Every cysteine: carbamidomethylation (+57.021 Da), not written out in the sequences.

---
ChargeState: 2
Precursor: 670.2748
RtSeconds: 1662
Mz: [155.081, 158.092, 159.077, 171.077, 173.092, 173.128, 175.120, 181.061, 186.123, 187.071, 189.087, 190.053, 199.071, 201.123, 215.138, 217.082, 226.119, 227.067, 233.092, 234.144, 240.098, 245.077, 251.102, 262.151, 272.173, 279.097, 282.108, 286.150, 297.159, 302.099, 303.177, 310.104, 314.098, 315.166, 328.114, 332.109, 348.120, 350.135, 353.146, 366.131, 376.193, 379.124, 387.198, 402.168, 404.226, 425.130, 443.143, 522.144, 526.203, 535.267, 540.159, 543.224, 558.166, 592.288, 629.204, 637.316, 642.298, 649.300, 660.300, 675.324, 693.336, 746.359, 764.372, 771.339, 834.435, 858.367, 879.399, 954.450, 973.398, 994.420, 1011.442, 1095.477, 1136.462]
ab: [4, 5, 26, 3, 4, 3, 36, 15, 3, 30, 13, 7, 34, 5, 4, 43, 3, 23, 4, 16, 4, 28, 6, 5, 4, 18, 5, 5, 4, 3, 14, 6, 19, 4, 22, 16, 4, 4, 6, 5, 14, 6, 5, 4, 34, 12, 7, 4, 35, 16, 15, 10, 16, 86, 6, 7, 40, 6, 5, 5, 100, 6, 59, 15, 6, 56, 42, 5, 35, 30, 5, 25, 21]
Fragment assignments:
175.120: y1 +R
303.177: y2 +Q
404.226: y3 +T
535.267: y4 +M
592.288: y5 +G
693.336: y6 +T
764.372: y7 +A
879.399: y8 +D
994.420: y9 +D
1095.477: y10 +T
245.077: b2 +ED
158.092: y1-NH3
286.150: y2-NH3
387.198: y3-NH3
675.324: y6-H2O
746.359: y7-H2O
227.067: b2-H2O
328.114: b3-H2O
443.143: b4-H2O
558.166: b5-H2O
629.204: b6-H2O
217.082: a2
155.081: int AT-H2O
159.077: int TG
173.092: int AT
187.071: int DA
302.099: int DDA
314.098: int DTD-H2O
332.109: int DTD
Best candidate: EDTDDATGMTQR (confidence 99%)
Modified residues: none | Elemental formula: C50H82N16O25S | Theoretical neutral mass: 1338.5358 Da | Precursor error: -0.5 ppm | Explained intensity: 60% | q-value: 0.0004 | Residues whose order the peaks leave open: E1-D2

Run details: The digest was prepared with trypsin. Run on Q Exactive.